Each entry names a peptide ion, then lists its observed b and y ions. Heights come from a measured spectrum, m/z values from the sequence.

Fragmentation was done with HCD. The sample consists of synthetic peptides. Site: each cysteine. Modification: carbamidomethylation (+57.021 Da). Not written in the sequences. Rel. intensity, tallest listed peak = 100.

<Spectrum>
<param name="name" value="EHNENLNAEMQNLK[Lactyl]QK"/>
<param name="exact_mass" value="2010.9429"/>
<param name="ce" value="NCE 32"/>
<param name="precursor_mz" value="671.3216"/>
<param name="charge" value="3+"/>
<peak_list>
  <ion mz="147.113" intensity="100" label="y1"/>
  <ion mz="191.079" intensity="2" label="b3 2+"/>
  <ion mz="267.109" intensity="44" label="b2"/>
  <ion mz="275.171" intensity="77" label="y2"/>
  <ion mz="312.622" intensity="9" label="b5 2+"/>
  <ion mz="351.711" intensity="10" label="y5 2+"/>
  <ion mz="369.164" intensity="19" label="b6 2+"/>
  <ion mz="381.152" intensity="18" label="b3"/>
  <ion mz="415.740" intensity="6" label="y6 2+"/>
  <ion mz="461.704" intensity="12" label="b8 2+"/>
  <ion mz="475.287" intensity="97" label="y3"/>
  <ion mz="481.260" intensity="8" label="y7 2+"/>
  <ion mz="510.194" intensity="23" label="b4"/>
  <ion mz="526.226" intensity="3" label="b9 2+"/>
  <ion mz="581.300" intensity="6" label="y9 2+"/>
  <ion mz="588.372" intensity="37" label="y4"/>
  <ion mz="624.237" intensity="81" label="b5"/>
  <ion mz="655.775" intensity="6" label="b11 2+"/>
  <ion mz="702.414" intensity="65" label="y5"/>
  <ion mz="737.321" intensity="46" label="b6"/>
  <ion mz="769.339" intensity="13" label="b13 2+"/>
  <ion mz="816.406" intensity="3" label="y13 2+"/>
  <ion mz="830.473" intensity="77" label="y6"/>
  <ion mz="851.364" intensity="33" label="b7"/>
  <ion mz="922.401" intensity="38" label="b8"/>
  <ion mz="941.957" intensity="21" label="y15 2+"/>
  <ion mz="961.514" intensity="99" label="y7"/>
  <ion mz="1051.444" intensity="38" label="b9"/>
  <ion mz="1090.556" intensity="12" label="y8"/>
  <ion mz="1161.593" intensity="12" label="y9"/>
  <ion mz="1182.484" intensity="8" label="b10"/>
  <ion mz="1275.636" intensity="2" label="y10"/>
</peak_list>
</Spectrum>

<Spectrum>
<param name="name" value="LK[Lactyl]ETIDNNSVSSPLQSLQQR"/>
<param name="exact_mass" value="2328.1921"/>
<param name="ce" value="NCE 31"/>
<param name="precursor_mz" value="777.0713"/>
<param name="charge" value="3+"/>
<peak_list>
  <ion mz="175.119" intensity="68" label="y1"/>
  <ion mz="222.129" intensity="7" label="b3 2+"/>
  <ion mz="303.178" intensity="22" label="y2"/>
  <ion mz="314.207" intensity="77" label="b2"/>
  <ion mz="380.209" intensity="4" label="y6 2+"/>
  <ion mz="386.708" intensity="6" label="b6 2+"/>
  <ion mz="431.236" intensity="38" label="y3"/>
  <ion mz="443.250" intensity="53" label="b3"/>
  <ion mz="485.277" intensity="34" label="y8 2+"/>
  <ion mz="500.751" intensity="24" label="b8 2+"/>
  <ion mz="528.793" intensity="7" label="y9 2+"/>
  <ion mz="544.267" intensity="34" label="b9 2+"/>
  <ion mz="544.298" intensity="40" label="b4"/>
  <ion mz="621.844" intensity="3" label="y11 2+"/>
  <ion mz="631.352" intensity="39" label="y5"/>
  <ion mz="637.317" intensity="4" label="b11 2+"/>
  <ion mz="657.382" intensity="12" label="b5"/>
  <ion mz="759.411" intensity="29" label="y6"/>
  <ion mz="772.409" intensity="12" label="b6"/>
  <ion mz="872.495" intensity="10" label="y7"/>
  <ion mz="886.452" intensity="7" label="b7"/>
  <ion mz="893.447" intensity="33" label="b16 2+"/>
  <ion mz="893.458" intensity="33" label="y16 2+"/>
  <ion mz="969.548" intensity="100" label="y8"/>
  <ion mz="1000.495" intensity="5" label="b8"/>
  <ion mz="1056.580" intensity="32" label="y9"/>
  <ion mz="1087.527" intensity="4" label="b9"/>
  <ion mz="1108.561" intensity="4" label="y19 2+"/>
  <ion mz="1143.612" intensity="54" label="y10"/>
  <ion mz="1186.595" intensity="5" label="b10"/>
  <ion mz="1242.680" intensity="3" label="y11"/>
</peak_list>
</Spectrum>

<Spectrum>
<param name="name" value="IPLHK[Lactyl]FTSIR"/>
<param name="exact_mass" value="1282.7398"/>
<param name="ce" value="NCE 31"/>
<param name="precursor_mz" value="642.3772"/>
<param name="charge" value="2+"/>
<peak_list>
  <ion mz="175.119" intensity="73" label="y1"/>
  <ion mz="211.144" intensity="29" label="b2"/>
  <ion mz="288.203" intensity="13" label="y2"/>
  <ion mz="324.228" intensity="10" label="b3"/>
  <ion mz="331.205" intensity="2" label="b5 2+"/>
  <ion mz="375.235" intensity="31" label="y3"/>
  <ion mz="455.263" intensity="1" label="b7 2+"/>
  <ion mz="461.287" intensity="5" label="b4"/>
  <ion mz="476.283" intensity="9" label="y4"/>
  <ion mz="480.767" intensity="52" label="y7 2+"/>
  <ion mz="537.309" intensity="15" label="y8 2+"/>
  <ion mz="585.835" intensity="100" label="y9 2+"/>
  <ion mz="623.351" intensity="23" label="y5"/>
  <ion mz="823.467" intensity="42" label="y6"/>
  <ion mz="909.519" intensity="3" label="b7"/>
  <ion mz="960.526" intensity="21" label="y7"/>
  <ion mz="996.551" intensity="1" label="b8"/>
  <ion mz="1073.610" intensity="19" label="y8"/>
  <ion mz="1109.635" intensity="1" label="b9"/>
</peak_list>
</Spectrum>

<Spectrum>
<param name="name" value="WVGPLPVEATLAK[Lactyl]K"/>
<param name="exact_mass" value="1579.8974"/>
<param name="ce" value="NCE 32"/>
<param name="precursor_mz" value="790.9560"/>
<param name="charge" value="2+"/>
<peak_list>
  <ion mz="147.113" intensity="14" label="y1"/>
  <ion mz="286.155" intensity="21" label="b2"/>
  <ion mz="343.176" intensity="9" label="b3"/>
  <ion mz="347.229" intensity="13" label="y2"/>
  <ion mz="418.266" intensity="8" label="y3"/>
  <ion mz="466.277" intensity="1" label="y8 2+"/>
  <ion mz="514.803" intensity="48" label="y9 2+"/>
  <ion mz="531.350" intensity="6" label="y4"/>
  <ion mz="553.313" intensity="5" label="b5"/>
  <ion mz="571.345" intensity="2" label="y10 2+"/>
  <ion mz="619.871" intensity="1" label="y11 2+"/>
  <ion mz="632.398" intensity="8" label="y5"/>
  <ion mz="648.382" intensity="7" label="y12 2+"/>
  <ion mz="650.366" intensity="1" label="b6"/>
  <ion mz="697.916" intensity="2" label="y13 2+"/>
  <ion mz="703.435" intensity="14" label="y6"/>
  <ion mz="749.434" intensity="1" label="b7"/>
  <ion mz="832.477" intensity="15" label="y7"/>
  <ion mz="878.477" intensity="2" label="b8"/>
  <ion mz="931.546" intensity="10" label="y8"/>
  <ion mz="1028.599" intensity="100" label="y9"/>
  <ion mz="1141.683" intensity="6" label="y10"/>
  <ion mz="1163.646" intensity="1" label="b11"/>
  <ion mz="1238.735" intensity="9" label="y11"/>
  <ion mz="1295.757" intensity="50" label="y12"/>
  <ion mz="1394.825" intensity="5" label="y13"/>
</peak_list>
</Spectrum>